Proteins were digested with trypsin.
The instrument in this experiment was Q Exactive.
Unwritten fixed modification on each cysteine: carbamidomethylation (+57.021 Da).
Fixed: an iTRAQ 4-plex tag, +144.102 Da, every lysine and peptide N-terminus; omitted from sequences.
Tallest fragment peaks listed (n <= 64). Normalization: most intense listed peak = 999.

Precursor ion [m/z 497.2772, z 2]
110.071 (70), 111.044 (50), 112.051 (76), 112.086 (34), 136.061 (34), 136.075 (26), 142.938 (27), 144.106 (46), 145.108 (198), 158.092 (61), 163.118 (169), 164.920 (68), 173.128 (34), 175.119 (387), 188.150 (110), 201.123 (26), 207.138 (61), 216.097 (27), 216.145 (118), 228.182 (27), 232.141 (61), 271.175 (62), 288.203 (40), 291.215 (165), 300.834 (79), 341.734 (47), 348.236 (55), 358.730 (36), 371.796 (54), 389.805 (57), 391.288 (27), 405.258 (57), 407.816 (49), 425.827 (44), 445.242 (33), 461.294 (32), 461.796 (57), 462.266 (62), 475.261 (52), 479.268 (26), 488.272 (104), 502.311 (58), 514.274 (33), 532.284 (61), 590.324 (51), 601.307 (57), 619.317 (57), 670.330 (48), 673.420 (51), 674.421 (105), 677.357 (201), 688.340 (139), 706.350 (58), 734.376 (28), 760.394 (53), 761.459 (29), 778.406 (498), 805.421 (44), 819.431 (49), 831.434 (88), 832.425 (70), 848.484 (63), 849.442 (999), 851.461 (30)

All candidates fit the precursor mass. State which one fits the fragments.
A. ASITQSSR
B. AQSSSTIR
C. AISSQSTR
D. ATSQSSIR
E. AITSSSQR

Candidate D.

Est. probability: 0.99
Interpreted peaks:
  175.12 y1
  288.20 y2
  462.27 y4
  590.32 y5
  677.36 y6
  778.41 y7
  216.15 b1
  532.28 b4
  619.32 b5
  706.35 b6
  819.43 b7
  158.09 y1-NH3
  271.18 y2-NH3
  445.24 y4-NH3
  760.39 y7-H2O
  514.27 b4-H2O
  601.31 b5-H2O
  688.34 b6-H2O
  188.15 a1
  488.27 p-H2O++
  112.09 imm R-NH3
  145.11 tag ion